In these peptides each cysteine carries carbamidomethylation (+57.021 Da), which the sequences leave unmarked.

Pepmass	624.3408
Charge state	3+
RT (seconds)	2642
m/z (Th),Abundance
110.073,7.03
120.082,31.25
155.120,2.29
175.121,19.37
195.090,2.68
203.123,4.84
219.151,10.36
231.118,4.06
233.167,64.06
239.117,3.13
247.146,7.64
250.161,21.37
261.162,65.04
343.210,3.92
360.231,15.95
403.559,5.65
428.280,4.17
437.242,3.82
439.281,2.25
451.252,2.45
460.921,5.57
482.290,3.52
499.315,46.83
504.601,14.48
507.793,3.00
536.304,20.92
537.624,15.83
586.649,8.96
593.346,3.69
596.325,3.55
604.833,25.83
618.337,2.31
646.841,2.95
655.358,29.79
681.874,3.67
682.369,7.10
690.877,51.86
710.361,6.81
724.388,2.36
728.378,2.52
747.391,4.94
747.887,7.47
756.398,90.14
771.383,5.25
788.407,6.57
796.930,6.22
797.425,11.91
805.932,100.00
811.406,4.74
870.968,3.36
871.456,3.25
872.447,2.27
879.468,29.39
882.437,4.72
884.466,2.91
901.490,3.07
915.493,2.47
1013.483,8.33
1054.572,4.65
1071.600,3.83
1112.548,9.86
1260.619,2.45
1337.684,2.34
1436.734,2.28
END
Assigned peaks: 110.07 imm(H), 120.08 imm(F), 175.12 y1, 195.09 HG internal, 203.12 VM-CO internal, 219.15 FV-CO internal, 231.12 VM internal, 233.17 a2, 239.12 TH internal, 247.15 FV internal, 250.16 y4 2+, 261.16 b2, 360.23 b3, 428.28 y3, 451.25 y8 2+, 482.29 y4-NH3, 499.32 y4, 504.60 y14 3+, 507.79 y9 2+, 536.30 y10 2+, 537.62 y15 3+, 586.65 y16 3+, 604.83 y11 2+, 618.34 prec-H2O 3+, 646.84 y12-NH3 2+, 655.36 y12 2+, 681.87 y13-H2O 2+, 682.37 y13-NH3 2+, 690.88 y13 2+, 747.39 y14-H2O 2+, 747.89 y14-NH3 2+, 756.40 y14 2+, 771.38 y7-NH3, 788.41 y7, 796.93 y15-H2O 2+, 797.43 y15-NH3 2+, 805.93 y15 2+, 879.47 y16 2+, 884.47 y8-NH3, 901.49 y8, 1054.57 y10-NH3, 1071.60 y10
Candidate sequences: {"IFVMATHGLLSSDAPRR": "99%"}
Precursor error: +6.5 ppm
Organism: Homo sapiens
Precursor neutral mass: 1870.001 Da

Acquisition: The biological material was derived from Homo sapiens. The proteins were cleaved with trypsin. The method of fragmentation was HCD.